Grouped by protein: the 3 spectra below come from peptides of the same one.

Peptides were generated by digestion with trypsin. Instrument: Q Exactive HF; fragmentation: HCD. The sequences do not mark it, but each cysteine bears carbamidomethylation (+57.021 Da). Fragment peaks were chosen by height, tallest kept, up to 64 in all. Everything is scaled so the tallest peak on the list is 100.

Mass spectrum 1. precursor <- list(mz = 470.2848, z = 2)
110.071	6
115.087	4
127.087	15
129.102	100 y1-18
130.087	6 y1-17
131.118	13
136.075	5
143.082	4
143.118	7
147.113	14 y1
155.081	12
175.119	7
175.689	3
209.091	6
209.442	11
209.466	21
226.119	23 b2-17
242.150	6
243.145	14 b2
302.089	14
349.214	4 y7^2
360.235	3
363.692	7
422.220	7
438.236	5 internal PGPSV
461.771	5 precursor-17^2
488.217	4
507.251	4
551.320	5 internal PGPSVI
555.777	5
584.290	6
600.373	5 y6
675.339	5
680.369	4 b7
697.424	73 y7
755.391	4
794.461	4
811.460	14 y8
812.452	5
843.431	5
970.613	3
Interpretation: KNPGPSVIK
Conf.: 99%

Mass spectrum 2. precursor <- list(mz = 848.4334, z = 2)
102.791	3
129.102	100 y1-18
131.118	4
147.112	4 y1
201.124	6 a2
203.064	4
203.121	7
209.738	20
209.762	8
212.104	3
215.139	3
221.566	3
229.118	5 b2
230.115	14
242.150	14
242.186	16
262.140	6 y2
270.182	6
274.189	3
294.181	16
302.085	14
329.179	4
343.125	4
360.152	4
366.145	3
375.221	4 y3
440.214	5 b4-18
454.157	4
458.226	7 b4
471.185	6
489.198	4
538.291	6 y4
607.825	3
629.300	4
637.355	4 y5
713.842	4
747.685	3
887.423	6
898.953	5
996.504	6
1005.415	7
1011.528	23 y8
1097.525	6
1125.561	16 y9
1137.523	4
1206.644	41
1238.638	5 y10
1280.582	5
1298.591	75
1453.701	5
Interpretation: LDTQINPNYVYIDK
Conf.: 99%

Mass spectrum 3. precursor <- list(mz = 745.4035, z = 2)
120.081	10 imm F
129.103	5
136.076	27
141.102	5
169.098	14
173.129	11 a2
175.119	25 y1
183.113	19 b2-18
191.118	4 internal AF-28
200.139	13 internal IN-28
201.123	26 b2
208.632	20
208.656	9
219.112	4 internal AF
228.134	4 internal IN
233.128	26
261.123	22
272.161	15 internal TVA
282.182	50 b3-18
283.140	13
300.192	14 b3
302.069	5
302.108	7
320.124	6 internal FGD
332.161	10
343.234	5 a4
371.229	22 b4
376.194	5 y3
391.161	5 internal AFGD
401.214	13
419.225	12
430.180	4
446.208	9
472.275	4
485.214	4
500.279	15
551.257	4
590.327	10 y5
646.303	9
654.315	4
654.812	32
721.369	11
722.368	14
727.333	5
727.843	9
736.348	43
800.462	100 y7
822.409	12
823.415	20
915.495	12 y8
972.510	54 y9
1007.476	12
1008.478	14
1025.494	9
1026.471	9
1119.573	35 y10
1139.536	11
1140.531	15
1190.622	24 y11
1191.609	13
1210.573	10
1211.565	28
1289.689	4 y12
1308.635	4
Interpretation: VTVAFGDPITINSR
Conf.: 99%

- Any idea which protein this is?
  1-acyl-sn-glycerol-3-phosphate acyltransferase (BSQ49_06770, A0A3Q8CYN4, Liquorilactobacillus hordei).

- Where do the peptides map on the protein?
  KNPGPSVIK (87-95), VTVAFGDPITINSR (156-169), LDTQINPNYVYIDK (191-204).

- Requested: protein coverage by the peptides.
  They cover 37 of 207 residues (18%).